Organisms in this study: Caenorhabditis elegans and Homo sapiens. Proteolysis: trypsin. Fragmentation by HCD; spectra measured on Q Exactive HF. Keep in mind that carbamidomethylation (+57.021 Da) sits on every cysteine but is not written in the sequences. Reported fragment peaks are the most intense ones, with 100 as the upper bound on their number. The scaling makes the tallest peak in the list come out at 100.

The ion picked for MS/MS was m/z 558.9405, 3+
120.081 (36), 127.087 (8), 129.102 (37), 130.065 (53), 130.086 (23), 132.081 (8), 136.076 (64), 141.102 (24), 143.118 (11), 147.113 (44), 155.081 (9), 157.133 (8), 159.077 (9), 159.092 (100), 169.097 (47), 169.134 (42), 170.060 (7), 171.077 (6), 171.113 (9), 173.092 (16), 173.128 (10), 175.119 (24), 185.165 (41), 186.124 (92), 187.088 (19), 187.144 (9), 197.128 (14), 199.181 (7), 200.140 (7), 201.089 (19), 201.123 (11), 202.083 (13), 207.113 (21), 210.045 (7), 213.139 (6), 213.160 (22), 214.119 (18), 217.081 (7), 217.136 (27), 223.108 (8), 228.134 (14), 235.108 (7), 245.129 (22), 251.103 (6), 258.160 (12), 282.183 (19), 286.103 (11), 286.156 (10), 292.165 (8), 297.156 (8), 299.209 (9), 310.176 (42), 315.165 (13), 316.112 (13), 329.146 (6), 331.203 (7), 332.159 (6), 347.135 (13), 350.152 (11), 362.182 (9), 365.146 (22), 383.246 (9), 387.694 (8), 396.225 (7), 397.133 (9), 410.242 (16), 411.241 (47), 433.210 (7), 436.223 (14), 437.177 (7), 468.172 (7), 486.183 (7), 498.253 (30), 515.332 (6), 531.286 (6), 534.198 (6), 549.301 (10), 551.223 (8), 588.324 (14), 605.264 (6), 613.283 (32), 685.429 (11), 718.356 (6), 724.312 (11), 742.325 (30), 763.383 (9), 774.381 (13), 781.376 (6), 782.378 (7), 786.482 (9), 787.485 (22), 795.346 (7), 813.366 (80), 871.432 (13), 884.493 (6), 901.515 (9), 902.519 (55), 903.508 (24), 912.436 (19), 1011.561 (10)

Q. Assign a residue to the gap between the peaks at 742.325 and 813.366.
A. Measured gap 71.041 versus residue mass 71.037: a match to alanine (A).

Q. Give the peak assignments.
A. 147.11 = y1 +K | 310.18 = y2 +Y | 498.25 = y4 +ST | 613.28 = y5 +D | 742.33 = y6 +E | 813.37 = y7 +A | 912.44 = y8 +V | 213.16 = b2 +VL | 763.38 = b6 | 129.10 = y1-H2O | 130.09 = y1-NH3 | 292.17 = y2-H2O | 724.31 = y6-H2O | 795.35 = y7-H2O | 396.23 = b4-H2O | 185.17 = a2 | 299.21 = a3 | 297.16 = int(LNS-H2O) | 315.17 = int(LNS) | 316.11 = int(AED) | 347.14 = int(NSY-H2O) | 365.15 = int(NSY) | 551.22 = int(NSYW) | 136.08 = Imm-Y | 159.09 = Imm-W

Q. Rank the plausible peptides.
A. VLNSYWVAEDSTYK (very high, 99%)
Likely also present: NVDTGLLNLR, 2+, precursor 557.82. Ions: 175.12 = y1 | 214.12 = b2 | 329.15 = b3 | 515.33 = y4 | 786.48 = y7 | 901.52 = y8